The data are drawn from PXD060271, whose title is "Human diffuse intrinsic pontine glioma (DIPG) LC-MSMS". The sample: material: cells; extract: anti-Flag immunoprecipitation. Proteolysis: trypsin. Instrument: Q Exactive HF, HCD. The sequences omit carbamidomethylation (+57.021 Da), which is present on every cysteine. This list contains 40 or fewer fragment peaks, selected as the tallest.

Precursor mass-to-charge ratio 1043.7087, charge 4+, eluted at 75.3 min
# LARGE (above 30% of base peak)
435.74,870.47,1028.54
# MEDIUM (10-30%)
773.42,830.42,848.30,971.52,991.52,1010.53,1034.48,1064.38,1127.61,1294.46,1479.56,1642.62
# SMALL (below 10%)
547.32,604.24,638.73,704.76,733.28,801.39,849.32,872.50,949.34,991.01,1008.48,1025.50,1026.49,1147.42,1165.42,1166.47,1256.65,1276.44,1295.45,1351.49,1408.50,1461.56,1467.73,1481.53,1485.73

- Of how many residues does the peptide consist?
  38 residues in total.

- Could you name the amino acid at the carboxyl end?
  Residue: arginine (R).

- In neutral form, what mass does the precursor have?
  M = (m/z − 1.00728) × 4 = 4170.806 Da.

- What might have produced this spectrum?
  HTSDYEDTDTEGGAYTDQELDETLNDEVGTPPESAITR
Confidence: very high, 99%

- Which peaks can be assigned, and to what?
  547.32 [y5] | 773.42 [y7] | 870.47 [y8] | 435.74 [y8^2] | 971.52 [y9] | 1028.54 [y10] | 1127.61 [y11] | 1256.65 [y12] | 1485.73 [y14] | 604.24 [b5] | 733.28 [b6] | 848.30 [b7] | 949.34 [b8] | 1064.38 [b9] | 1165.42 [b10] | 1294.46 [b11] | 1351.49 [b12] | 1408.50 [b13] | 704.76 [b13^2] | 1479.56 [b14] | 1642.62 [b15] | 1010.53 [y10-H2O] | 1467.73 [y14-H2O] | 1147.42 [b10-H2O] | 1276.44 [b11-H2O] | 638.73 [b11-H2O^2] | 1461.56 [b14-H2O]

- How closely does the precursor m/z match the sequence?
  Using the theoretical m/z of 1043.7019, one obtains an error of +6.5 ppm.

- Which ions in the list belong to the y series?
  y5, y7, y8, y9, y10, y11, y12 and y14.